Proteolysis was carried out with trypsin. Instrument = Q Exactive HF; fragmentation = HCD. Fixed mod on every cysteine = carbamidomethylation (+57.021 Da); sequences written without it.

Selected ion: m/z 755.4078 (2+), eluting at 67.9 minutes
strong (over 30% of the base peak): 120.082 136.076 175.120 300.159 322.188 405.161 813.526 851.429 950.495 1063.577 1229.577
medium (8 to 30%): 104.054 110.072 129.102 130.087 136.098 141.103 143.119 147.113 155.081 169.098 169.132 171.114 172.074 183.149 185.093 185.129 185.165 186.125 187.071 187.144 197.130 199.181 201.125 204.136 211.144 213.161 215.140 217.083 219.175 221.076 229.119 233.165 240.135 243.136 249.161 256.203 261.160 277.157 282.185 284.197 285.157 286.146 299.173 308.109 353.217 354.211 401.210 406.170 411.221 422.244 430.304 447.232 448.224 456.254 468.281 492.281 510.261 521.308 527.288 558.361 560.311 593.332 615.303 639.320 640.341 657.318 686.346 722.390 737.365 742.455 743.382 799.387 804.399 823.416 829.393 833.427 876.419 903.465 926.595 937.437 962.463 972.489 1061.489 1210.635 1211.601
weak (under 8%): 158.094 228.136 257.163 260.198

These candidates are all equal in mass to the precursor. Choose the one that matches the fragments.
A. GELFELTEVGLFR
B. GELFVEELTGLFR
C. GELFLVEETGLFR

Select C (GELFLVEETGLFR). Count of matched b and y ions: 7 for A, 8 for B and 12 for C.

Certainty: 0.99
Fragment ions: 120.082 is Imm-F; 158.094 is y1-NH3; 175.120 is y1; 187.071 is b2; 300.159 is b3; 322.188 is y2; 447.232 is b4; 560.311 is b5; 593.332 is y5; 722.390 is y6; 833.427 is y7-H2O; 851.429 is y7; 950.495 is y8; 1063.577 is y9; 1210.635 is y10